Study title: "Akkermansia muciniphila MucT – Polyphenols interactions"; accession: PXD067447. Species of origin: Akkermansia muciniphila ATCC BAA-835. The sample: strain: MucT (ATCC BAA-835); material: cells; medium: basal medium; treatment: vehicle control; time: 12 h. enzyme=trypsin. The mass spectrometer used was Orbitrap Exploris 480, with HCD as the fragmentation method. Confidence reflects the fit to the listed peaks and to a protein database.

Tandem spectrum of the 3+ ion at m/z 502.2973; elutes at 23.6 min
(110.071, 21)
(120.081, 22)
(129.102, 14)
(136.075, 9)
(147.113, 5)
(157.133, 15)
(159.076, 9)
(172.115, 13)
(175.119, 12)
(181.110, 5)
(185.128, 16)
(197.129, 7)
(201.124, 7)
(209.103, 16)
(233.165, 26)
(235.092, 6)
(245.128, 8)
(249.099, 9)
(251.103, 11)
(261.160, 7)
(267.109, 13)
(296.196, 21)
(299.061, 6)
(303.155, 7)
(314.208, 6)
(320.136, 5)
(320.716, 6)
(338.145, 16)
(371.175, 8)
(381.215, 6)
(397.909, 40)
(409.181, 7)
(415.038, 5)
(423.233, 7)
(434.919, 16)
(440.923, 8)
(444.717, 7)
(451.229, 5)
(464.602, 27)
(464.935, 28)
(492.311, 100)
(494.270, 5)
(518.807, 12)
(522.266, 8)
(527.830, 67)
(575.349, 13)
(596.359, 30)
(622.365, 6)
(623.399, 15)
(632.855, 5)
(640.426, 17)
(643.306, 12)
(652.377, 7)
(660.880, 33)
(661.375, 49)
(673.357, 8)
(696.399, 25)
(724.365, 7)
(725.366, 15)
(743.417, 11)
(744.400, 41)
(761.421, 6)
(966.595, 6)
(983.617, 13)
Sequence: IAEHAPFVPVRLR, 0.99
Error: +1.8 ppm
Explained intensity: 64%
Bond coverage: 7 of 12
Taxon: Akkermansia muciniphila
Residues the ladder does not order: P6-V8, P9-L12
Matched peaks: 175.119: y1, 640.426: y5, 320.716: y5^2, 983.617: y8, 492.311: y8^2, 527.830: y9^2, 596.359: y10^2, 397.909: y10^3, 660.880: y11^2, 440.923: y11^3, 696.399: y12^2, 464.602: y12^3, 185.128: b2, 451.229: b4, 522.266: b5, 623.399: y5-NH3, 966.595: y8-NH3, 157.133: a2, 423.233: a4, 494.270: a5, 181.110: int(HA-CO), 197.129: int(VP), 209.103: int(HA), 245.128: int(PF), 249.099: int(EH-H2O), 267.109: int(EH), 296.196: int(VPV), 320.136: int(AEH-H2O), 338.145: int(AEH), 409.181: int(AEHA), 110.071: immonium H, 120.081: immonium F, 464.935: y12^3 isotope